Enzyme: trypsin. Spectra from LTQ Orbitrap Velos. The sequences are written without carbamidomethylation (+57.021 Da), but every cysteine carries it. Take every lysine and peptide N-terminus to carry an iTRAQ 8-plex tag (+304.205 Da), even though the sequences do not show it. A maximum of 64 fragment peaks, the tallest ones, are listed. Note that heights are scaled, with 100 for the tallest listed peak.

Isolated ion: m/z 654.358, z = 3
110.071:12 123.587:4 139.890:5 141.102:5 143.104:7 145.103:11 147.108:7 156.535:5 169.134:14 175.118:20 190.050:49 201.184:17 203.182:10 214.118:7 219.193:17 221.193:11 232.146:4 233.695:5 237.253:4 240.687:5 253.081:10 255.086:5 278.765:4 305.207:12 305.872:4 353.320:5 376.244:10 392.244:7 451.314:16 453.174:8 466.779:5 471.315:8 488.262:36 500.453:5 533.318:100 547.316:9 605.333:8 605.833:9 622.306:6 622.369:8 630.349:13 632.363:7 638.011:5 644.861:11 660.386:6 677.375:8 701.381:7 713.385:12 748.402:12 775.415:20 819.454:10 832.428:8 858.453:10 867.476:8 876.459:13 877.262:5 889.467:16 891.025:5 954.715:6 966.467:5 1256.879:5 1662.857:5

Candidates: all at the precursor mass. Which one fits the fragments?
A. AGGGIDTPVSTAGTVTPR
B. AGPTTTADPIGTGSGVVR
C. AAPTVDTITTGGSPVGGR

A
Matched ions (b and y): 9 for A, 2 for B and 2 for C.

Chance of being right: 99%
Assignments: 775.415 b6; 175.118 y1; 889.467 y9; 876.459 b7; 630.349 y6; 305.207 cleaved tag; 376.244 b1; 858.453 b7-H2O; 547.316 b4; 701.381 y7; 660.386 b5